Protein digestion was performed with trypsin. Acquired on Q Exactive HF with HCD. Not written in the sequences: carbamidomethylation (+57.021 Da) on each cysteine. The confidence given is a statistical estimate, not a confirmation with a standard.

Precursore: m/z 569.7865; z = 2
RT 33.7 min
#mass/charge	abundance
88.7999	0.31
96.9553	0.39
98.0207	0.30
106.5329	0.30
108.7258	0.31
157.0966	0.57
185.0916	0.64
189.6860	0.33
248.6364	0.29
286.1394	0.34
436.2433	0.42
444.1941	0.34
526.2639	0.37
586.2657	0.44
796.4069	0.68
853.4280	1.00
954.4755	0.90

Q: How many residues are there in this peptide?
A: The peptide is 11 residues long.

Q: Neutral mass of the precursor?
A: 1137.558 Da, where the mass equals 2 times (m/z − 1.00728).

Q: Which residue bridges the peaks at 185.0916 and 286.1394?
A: Observed difference: 101.0478. Matching residue: threonine (T). Residue mass: 101.0477.

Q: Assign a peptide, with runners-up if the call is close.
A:
1. SPTGPLAACHK, very strong

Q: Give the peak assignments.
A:
157.0966 a2
185.0916 b2
286.1394 b3
444.1941 y3
526.2639 y10++
586.2657 y5
796.4069 y7
853.4280 y8
954.4755 y9